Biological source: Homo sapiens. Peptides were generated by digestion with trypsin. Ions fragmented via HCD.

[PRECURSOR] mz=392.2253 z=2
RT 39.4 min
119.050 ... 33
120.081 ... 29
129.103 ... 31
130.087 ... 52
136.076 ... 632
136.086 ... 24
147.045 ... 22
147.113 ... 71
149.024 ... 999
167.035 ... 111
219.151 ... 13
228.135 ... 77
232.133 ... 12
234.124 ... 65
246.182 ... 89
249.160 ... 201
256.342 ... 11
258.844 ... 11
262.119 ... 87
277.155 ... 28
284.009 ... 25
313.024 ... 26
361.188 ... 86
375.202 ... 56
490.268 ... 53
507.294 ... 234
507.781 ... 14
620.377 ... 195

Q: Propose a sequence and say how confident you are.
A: YLNFVK
Probability: 95%

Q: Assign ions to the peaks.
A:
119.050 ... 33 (?)
120.081 ... 29 (imm. F)
129.103 ... 31 (y1-H2O)
130.087 ... 52 (y1-NH3)
136.076 ... 632 (imm. Y)
136.086 ... 24 (?)
147.045 ... 22 (?)
147.113 ... 71 (y1)
149.024 ... 999 (?)
167.035 ... 111 (?)
219.151 ... 13 (?)
228.135 ... 77 (int. LN)
232.133 ... 12 (?)
234.124 ... 65 (int. NF-CO)
246.182 ... 89 (y2)
249.160 ... 201 (a2)
256.342 ... 11 (?)
258.844 ... 11 (?)
262.119 ... 87 (int. NF)
277.155 ... 28 (b2)
284.009 ... 25 (?)
313.024 ... 26 (?)
361.188 ... 86 (int. NFV)
375.202 ... 56 (int. LNF)
490.268 ... 53 (y4-NH3)
507.294 ... 234 (y4)
507.781 ... 14 (?)
620.377 ... 195 (y5)

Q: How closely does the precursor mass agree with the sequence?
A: Calculation gives m/z 392.2236, hence an error of +4.3 ppm.

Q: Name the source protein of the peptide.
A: Endoplasmin (HSP90B1, P14625), residues 429 to 434.

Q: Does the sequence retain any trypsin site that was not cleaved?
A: None were missed.